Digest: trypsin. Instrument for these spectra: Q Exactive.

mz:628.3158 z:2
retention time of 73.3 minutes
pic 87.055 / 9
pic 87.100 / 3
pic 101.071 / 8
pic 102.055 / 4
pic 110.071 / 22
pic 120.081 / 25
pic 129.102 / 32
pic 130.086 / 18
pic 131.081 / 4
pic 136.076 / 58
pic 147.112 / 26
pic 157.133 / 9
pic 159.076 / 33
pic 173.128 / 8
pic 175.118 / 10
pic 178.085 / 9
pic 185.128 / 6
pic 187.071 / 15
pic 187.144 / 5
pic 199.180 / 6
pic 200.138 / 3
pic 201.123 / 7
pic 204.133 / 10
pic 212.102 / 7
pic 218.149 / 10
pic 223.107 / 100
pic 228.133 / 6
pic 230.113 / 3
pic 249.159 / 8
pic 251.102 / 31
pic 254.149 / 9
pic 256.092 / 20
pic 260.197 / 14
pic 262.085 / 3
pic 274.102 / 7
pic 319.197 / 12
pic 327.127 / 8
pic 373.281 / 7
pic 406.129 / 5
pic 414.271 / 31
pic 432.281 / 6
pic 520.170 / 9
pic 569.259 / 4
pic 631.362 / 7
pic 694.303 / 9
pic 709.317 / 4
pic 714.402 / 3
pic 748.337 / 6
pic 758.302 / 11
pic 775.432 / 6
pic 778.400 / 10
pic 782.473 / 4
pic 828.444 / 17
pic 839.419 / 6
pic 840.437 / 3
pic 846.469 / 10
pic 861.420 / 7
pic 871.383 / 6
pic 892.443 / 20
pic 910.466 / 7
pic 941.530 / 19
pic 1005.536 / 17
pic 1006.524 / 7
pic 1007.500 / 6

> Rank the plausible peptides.
SYLNM[Oxidation]EEILK
Estimated probability: 0.99

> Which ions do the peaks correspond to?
{"imm. N": 87.055, "imm. E": 102.055, "y(1)-H2O": 129.102, "y(1)-NH3": 130.086, "imm. Y": 136.076, "y(1)": 147.112, "a(2)": 223.107, "b(2)": 251.102, "y(2)": 260.197, "y(3)": 373.281, "internal M[Oxidation]EE": 406.129, "internal NM[Oxidation]EE": 520.170, "y(5)": 631.362, "y(6)-CH4SO": 714.402, "y(6)": 778.400, "y(7)-CH4SO": 828.444, "y(7)": 892.443, "y(8)-CH4SO": 941.530, "y(8)": 1005.536}

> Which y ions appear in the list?
y1, y2, y3, y5, y6, y7 and y8.

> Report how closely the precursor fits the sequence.
Calculation gives m/z 628.3156, hence an error of +0.4 ppm.

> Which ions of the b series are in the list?
b2.

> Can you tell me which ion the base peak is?
The ion a(2) gives the peak at m/z 223.107; it corresponds to the first 2 residues (SY), charge 1+, minus CO.